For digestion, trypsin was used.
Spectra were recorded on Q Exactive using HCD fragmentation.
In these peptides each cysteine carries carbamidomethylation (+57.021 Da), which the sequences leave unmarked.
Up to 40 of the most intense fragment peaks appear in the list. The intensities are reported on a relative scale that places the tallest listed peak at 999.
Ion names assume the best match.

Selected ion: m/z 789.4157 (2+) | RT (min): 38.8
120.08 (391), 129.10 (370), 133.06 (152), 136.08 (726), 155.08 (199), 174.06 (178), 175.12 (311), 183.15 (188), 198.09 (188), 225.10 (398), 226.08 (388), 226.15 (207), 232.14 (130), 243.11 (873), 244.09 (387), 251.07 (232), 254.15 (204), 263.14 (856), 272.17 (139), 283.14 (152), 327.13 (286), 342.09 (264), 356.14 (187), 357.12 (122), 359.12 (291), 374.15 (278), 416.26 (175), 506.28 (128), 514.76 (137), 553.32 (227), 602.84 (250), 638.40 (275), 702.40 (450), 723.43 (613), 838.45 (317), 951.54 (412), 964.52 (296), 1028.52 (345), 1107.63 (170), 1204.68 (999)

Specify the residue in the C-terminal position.
The residue is arginine (R).

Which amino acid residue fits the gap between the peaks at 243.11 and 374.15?
Gap: 131.04 | Match: methionine (M) | Residue mass: 131.04

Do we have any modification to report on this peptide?
Yes. Modification(s): deamidation on N8.

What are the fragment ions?
175.12 is y1 +R, 232.14 is y2 +G, 416.26 is y4 +AL, 553.32 is y5 +H, 723.43 is y7 +GI, 838.45 is y8 +N(deam), 951.54 is y9 +I, 1107.63 is y11 +GV, 1204.68 is y12 +P, 602.84 is y12++, 243.11 is b2 +QN, 374.15 is b3 +M, 225.10 is b2-H2O, 226.08 is b2-NH3, 356.14 is b3-H2O, 357.12 is b3-NH3, 155.08 is PG internal, 254.15 is PGV internal

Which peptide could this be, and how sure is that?
1. QNMPGVIN(deam)GIHALGR (very high)

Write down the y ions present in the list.
y1, y2, y4, y5, y7, y8, y9, y11 and y12.

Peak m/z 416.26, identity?
The signal at m/z 416.26 corresponds to y4, namely the last 4 residues (ALGR), charge 1+.

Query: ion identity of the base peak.
The peak at m/z 1204.68 is y12: the last 12 residues (PGVINGIHALGR), charge 1+.